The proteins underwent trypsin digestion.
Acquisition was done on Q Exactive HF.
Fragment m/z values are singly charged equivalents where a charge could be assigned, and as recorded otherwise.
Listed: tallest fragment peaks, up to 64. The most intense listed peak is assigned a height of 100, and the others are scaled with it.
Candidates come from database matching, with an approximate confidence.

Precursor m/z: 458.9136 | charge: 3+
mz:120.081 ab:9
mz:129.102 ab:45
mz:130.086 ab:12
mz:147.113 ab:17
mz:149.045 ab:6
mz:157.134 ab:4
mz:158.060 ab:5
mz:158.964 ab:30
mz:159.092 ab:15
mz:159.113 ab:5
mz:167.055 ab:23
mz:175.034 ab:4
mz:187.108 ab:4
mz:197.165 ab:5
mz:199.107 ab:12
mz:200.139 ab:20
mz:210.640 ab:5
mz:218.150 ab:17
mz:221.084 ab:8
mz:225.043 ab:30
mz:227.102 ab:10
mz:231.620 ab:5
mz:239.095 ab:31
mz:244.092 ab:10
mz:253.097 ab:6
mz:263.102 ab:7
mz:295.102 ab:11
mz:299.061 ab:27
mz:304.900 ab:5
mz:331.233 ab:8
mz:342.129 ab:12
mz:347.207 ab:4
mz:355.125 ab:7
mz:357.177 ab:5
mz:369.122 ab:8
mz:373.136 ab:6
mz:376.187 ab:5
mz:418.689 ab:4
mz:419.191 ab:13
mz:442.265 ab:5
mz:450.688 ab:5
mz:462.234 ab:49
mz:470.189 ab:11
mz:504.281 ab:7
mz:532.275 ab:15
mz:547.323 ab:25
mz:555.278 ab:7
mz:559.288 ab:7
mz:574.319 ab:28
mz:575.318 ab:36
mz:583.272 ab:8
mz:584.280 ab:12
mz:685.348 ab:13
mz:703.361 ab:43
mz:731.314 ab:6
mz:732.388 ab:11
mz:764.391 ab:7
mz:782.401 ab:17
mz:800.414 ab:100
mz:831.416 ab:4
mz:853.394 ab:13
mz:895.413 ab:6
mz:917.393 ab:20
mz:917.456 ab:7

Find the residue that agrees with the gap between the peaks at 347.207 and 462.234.
The difference is 115.027, which corresponds to aspartate (D), residue mass 115.027.

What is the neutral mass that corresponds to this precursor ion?
1373.719 Da. Working: subtract the proton mass 1.00728 from the m/z, then multiply by 3.

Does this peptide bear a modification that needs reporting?
No, none.

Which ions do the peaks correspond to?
{"y_1+": 147.113, "y_2+": 218.150, "y_3+": 331.233, "y_5+": 574.319, "y_6+": 703.361, "y_7+": 800.414, "b_2+": 200.139, "b_3+": 347.207, "b_4+": 462.234, "b_4++": 231.620, "b_5+": 575.318, "y_1-H2O+": 129.102, "y_1-NH3+": 130.086, "y_4-NH3+": 442.265, "y_6-H2O+": 685.348, "y_7-H2O+": 782.401, "a_5+": 547.323, "internal PE-CO": 199.107, "internal PE": 227.102, "internal DQ": 244.092, "internal FD": 263.102, "internal PED": 342.129, "internal EDQ-H2O": 355.125, "internal DQL": 357.177, "internal EDQ": 373.136, "internal FDI": 376.187, "internal PEDQ": 470.189, "internal KFDI": 504.281, "internal PEDQL": 583.272, "imm. F": 120.081}

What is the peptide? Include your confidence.
AKFDIPEDQLAK
P(correct): 99%

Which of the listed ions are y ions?
y1, y2, y3, y5, y6 and y7.

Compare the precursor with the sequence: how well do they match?
Computed m/z 458.9136, giving -0.1 ppm error.

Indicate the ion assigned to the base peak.
The peak at m/z 800.414 comes from y_7+, that is, the last 7 residues (PEDQLAK), charge 1+.